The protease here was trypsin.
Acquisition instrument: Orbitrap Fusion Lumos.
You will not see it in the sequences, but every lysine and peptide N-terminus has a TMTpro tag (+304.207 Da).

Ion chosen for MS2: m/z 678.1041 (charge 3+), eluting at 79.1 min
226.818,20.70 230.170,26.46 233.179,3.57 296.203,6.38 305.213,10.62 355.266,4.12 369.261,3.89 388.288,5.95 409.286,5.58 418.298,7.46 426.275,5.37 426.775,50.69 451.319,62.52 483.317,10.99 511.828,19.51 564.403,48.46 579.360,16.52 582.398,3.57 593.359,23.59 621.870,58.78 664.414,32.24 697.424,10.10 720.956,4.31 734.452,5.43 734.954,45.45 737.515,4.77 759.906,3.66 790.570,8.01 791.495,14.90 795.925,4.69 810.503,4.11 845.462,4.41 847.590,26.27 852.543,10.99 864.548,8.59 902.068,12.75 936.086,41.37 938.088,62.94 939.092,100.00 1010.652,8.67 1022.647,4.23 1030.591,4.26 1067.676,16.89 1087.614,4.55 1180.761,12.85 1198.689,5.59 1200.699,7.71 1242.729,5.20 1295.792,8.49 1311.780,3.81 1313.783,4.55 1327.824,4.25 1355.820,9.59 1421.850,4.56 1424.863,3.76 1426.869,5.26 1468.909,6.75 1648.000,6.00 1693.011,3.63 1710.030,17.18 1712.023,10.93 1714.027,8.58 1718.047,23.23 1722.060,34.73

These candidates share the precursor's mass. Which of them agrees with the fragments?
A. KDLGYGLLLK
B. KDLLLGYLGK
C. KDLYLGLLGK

A.

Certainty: 99%
Fragment assignments:
| m/z | ion |
|---|---|
| 451.319 | y1 |
| 621.870 | b6^2 |
| 426.775 | b2^2 |
| 564.403 | y2 |
| 734.954 | b8^2 |
| 847.590 | y5 |
| 593.359 | b5^2 |
| 511.828 | b4^2 |
| 1067.676 | y7 |
| 791.495 | b9^2 |
| 1180.761 | y8 |
| 483.317 | b3^2 |
| 852.543 | b2 |
| 305.213 | tag ion |
| 1355.820 | b7 |
| 1010.652 | y6 |
| 1295.792 | y9 |
| 790.570 | y4 |
| 1468.909 | b8 |
| 1242.729 | b6 |
| 737.515 | b1 |
| 1327.824 | a7 |
| 1022.647 | b4 |
| 369.261 | b1^2 |